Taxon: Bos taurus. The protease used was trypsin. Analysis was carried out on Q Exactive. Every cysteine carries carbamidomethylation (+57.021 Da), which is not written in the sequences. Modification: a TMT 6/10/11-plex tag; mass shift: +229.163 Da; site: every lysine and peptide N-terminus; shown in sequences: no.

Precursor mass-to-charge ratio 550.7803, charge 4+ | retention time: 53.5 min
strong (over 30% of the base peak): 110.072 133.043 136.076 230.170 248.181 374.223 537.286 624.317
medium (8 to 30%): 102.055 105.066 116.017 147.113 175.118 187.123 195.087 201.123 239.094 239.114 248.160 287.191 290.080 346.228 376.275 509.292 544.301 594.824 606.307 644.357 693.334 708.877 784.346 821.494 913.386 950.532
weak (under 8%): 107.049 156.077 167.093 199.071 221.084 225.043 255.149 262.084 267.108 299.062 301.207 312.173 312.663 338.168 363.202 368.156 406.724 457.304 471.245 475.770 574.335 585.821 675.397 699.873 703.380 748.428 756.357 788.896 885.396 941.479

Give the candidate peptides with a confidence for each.
GSYSCEVTHEGSTVTK
Assignment confidence: 99%
Close rivals: -

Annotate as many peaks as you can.
376.275	y1
821.494	y6
950.532	y7
475.770	y7(2+)
544.301	y8(2+)
363.202	y8(3+)
594.824	y9(2+)
644.357	y10(2+)
708.877	y11(2+)
788.896	y12(2+)
287.191	b1
374.223	b2
537.286	b3
624.317	b4
784.346	b5
913.386	b6
585.821	y9-18(2+)
699.873	y11-18(2+)
606.307	b4-18
346.228	a2
509.292	a3
756.357	a5
885.396	a6
201.123	internal-VT
239.114	internal-TH
262.084	internal-CE-28
267.108	internal-HE
290.080	internal-CE
368.156	internal-THE
102.055	imm E
110.072	imm H
133.043	imm C(cam)
136.076	imm Y
230.170	cleaved tag

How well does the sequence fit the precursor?
The calculated value is m/z 550.7794, and the resulting error is +1.7 ppm.